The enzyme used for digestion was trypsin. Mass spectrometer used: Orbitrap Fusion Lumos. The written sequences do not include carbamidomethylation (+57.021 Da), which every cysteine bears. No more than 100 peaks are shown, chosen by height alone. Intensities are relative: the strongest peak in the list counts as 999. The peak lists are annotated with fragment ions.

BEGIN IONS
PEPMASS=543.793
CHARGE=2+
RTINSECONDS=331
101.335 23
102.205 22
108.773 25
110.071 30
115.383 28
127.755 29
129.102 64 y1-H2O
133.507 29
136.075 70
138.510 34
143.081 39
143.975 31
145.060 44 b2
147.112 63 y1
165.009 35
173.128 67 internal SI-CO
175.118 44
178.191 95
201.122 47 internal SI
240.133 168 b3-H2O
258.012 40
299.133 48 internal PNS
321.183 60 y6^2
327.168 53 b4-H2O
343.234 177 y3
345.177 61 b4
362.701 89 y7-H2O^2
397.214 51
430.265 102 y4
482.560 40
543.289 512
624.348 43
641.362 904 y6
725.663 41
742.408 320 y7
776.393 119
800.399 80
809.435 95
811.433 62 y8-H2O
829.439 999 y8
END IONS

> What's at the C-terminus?
It is lysine (K).

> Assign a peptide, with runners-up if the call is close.
GSISTPNSPVK, near certain

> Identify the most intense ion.
mz=829.439; ion=y8; description=the last 8 residues (STPNSPVK), charge 1+

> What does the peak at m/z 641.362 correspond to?
The peak at m/z 641.362 comes from y6, that is, the last 6 residues (PNSPVK), charge 1+.

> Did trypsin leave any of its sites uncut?
No missed cleavages.

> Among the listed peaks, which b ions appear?
b2 and b4.